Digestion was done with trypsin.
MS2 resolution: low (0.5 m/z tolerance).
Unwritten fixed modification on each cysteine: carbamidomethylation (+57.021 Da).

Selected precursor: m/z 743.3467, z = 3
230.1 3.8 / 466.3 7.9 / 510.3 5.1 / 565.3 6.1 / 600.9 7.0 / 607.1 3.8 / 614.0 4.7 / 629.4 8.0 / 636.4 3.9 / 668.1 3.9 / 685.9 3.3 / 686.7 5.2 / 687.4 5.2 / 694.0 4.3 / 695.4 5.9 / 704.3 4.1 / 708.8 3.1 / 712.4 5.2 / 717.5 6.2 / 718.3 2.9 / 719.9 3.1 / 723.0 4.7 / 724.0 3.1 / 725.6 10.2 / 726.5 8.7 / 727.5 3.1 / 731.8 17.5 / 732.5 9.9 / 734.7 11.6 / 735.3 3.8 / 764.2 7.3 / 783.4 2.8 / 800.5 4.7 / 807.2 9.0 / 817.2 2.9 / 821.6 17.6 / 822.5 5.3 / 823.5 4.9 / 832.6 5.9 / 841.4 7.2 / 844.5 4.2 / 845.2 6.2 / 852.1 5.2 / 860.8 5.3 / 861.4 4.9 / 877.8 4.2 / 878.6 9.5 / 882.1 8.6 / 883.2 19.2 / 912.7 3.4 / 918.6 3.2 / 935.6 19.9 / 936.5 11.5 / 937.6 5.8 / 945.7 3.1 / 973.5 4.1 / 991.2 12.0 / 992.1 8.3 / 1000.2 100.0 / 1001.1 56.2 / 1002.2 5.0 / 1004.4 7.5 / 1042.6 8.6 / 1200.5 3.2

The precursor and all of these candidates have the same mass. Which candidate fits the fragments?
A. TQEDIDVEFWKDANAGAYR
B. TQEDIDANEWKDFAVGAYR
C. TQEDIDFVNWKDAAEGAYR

Answer: B (TQEDIDANEWKDFAVGAYR). Matched fragment ions of the b and y series: 9 for A, 15 for B and 11 for C.

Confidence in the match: 99%
Explained peaks: 466.3 (y(4)), 565.3 (y(5)), 636.4 (y(6)), 783.4 (y(7)), 607.1 (y(10)++), 821.6 (y(14)++), 935.6 (y(16)++), 1000.2 (y(17)++), 230.1 (b(2)), 882.1 (b(15)++), 991.2 (y(17)-H2O++)